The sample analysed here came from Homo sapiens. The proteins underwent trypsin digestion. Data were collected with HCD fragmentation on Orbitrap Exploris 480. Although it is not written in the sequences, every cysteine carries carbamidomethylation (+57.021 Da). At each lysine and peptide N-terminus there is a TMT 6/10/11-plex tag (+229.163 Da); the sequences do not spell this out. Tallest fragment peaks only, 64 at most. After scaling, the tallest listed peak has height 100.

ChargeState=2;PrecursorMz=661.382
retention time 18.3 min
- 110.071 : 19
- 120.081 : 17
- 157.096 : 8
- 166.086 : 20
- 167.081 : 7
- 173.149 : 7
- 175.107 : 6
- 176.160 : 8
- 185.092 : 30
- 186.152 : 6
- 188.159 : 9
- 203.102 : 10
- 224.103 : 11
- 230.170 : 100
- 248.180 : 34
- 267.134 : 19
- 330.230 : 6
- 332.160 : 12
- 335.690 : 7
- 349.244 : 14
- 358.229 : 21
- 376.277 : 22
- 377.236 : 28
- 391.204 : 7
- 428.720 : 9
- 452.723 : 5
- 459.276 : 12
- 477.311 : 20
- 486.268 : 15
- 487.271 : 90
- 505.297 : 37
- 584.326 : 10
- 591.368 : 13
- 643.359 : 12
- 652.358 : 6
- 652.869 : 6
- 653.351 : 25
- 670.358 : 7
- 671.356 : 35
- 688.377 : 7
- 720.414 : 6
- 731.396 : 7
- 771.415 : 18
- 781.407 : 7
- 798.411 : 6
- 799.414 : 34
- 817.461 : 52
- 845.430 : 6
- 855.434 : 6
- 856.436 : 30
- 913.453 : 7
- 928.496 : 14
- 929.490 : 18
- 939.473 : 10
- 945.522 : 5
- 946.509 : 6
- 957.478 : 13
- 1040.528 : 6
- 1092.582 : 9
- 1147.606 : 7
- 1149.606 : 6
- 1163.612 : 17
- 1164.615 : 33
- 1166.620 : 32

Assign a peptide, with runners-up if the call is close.
* FQPENTK (prob. 0.99)

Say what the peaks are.
y_1 (376.277) | y_3 (591.368) | y_4 (720.414) | y_5 (817.461) | y_6 (945.522) | b_1 (377.236) | b_2 (505.297) | b_4 (731.396) | b_5 (845.430) | y_6-NH3 (928.496) | a_1 (349.244) | a_2 (477.311) | precursor-NH3++ (652.869) | F immonium (120.081) | whole tag (230.170)